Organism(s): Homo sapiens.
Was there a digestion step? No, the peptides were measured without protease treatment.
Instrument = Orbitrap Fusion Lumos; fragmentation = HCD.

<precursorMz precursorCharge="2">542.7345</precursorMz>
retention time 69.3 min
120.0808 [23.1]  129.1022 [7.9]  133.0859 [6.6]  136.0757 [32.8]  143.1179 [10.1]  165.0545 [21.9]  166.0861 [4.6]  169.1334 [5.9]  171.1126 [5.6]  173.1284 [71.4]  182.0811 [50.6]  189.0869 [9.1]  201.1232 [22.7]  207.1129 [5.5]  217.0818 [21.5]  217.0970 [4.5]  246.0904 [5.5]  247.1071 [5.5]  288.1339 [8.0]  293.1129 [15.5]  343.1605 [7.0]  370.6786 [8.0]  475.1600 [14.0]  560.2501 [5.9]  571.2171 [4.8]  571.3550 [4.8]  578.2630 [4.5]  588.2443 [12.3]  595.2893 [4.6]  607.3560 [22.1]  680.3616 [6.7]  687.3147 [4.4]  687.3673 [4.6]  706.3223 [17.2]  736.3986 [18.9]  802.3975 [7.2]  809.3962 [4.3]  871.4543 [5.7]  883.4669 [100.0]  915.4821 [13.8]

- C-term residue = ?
  That is tyrosine (Y).

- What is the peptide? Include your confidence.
  1. NMNDLVSEY | secure, 99%

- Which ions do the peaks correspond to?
  136.0757 imm(Y)
182.0811 y1
246.0904 b2
293.1129 y2-H2O
343.1605 int. NDL
475.1600 b4
560.2501 a5
571.2171 b5-NH3
588.2443 b5
687.3147 b6

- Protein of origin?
  Tubulin beta-3 chain (TUBB3, Q13509), residues 414 to 422 (other genes whose proteins hold it: 8).

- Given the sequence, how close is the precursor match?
  The theoretical value, m/z 542.7344, yields a relative error of +0.2 ppm.

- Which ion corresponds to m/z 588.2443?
  Identity of m/z 588.2443: b5 - the first 5 residues (NMNDL), charge 1+.

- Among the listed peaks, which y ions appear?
  y1.